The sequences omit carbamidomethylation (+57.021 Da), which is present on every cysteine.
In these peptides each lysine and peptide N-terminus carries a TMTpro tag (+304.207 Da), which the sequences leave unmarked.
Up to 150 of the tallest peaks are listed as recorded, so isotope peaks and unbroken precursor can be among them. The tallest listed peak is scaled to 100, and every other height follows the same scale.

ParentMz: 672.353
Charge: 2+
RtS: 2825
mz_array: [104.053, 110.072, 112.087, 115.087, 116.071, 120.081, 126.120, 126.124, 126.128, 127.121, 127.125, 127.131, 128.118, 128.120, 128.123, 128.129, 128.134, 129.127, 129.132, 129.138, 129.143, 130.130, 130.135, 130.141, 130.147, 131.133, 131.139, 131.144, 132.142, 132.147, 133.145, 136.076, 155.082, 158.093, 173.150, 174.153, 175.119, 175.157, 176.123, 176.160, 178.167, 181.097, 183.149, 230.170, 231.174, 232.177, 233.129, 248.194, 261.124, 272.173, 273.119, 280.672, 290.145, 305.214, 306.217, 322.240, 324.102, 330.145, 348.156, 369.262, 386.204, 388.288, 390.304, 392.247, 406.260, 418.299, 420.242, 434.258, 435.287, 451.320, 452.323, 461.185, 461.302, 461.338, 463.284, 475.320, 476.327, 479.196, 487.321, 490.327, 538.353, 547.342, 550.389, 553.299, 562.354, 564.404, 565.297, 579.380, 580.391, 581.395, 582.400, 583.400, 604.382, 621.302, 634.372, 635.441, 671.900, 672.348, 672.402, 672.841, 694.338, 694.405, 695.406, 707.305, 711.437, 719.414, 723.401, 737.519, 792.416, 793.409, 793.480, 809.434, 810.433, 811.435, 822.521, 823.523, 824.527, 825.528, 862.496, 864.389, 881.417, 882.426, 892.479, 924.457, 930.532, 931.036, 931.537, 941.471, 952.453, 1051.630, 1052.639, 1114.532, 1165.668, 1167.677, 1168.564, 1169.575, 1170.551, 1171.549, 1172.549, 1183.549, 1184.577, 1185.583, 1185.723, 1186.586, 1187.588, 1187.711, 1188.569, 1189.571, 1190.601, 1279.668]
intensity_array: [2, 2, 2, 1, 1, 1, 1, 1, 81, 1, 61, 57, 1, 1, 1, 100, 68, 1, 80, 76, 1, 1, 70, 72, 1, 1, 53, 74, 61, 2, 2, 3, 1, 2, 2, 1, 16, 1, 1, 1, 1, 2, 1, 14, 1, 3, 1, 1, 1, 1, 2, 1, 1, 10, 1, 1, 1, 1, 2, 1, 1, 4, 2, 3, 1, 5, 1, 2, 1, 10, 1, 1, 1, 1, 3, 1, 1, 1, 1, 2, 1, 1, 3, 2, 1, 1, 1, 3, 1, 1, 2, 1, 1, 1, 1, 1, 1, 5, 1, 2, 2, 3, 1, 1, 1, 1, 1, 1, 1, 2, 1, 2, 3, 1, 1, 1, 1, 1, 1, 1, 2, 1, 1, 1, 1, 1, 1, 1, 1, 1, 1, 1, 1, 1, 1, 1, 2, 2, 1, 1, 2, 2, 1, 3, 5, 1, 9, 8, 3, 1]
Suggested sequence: SAPYSMIDR
Chance of being right: 99%
Modified residues: only the fixed ones; Calculated mass: 1342.6876 Da; Matched intensity: 85%; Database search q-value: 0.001; Neutral mass: 1342.691 Da; Order not shown by the fragments: P3-Y4
What each peak is: 128.129 is reporter ion; 126.128 is reporter ion; 129.132 is reporter ion; 129.138 is reporter ion; 131.144 is reporter ion; 130.141 is reporter ion; 130.135 is reporter ion; 128.134 is reporter ion; 132.142 is reporter ion; 127.125 is reporter ion; 127.131 is reporter ion; 131.139 is reporter ion; 175.119 is y1; 305.214 is intact tag; 672.348 is precursor²⁺; 136.076 is immonium Y; 463.284 is b2; 392.247 is b1; 810.433 is b5; 132.147 is reporter ion; 881.417 is y7; 348.156 is internal PYS; 133.145 is reporter ion; 273.119 is y2-NH3; 158.093 is y1-NH3; 112.087 is immonium R-NH3; 104.053 is immonium M; 792.416 is b5-H2O; 330.145 is internal PYS-H2O; 479.196 is internal PYSM; 129.127 is reporter ion; 130.130 is reporter ion; 127.121 is reporter ion; 128.123 is reporter ion; 1169.575 is b8; 129.143 is reporter ion; 130.147 is reporter ion; 131.133 is reporter ion; 941.471 is b6; 952.453 is y8; 723.401 is b4; 695.406 is a4; 707.305 is internal PYSMID; 864.389 is y7-NH3; 176.123 is y1 M+1; 386.204 is y3-NH3; 811.435 is b5 M+1; 882.426 is y7 M+1; 126.120 is reporter ion; 435.287 is a2; 126.124 is reporter ion; 621.302 is y5; 290.145 is y2; 306.217 is intact tag M+1
Likely interfering peptide: KLEIDDDQK (3+, m/z 672.73): 451.320 is y1; 579.380 is y2; 694.405 is y3; 809.434 is y4; 924.457 is y5; 1279.668 is y8

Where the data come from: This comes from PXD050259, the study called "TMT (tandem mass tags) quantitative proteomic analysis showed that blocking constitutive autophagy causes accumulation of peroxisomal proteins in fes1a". Biological source: Arabidopsis thaliana. The sample: material: seedlings; medium: MS solid medium. The proteins were cleaved with trypsin. Fragmentation: HCD; instrument: Q Exactive HF.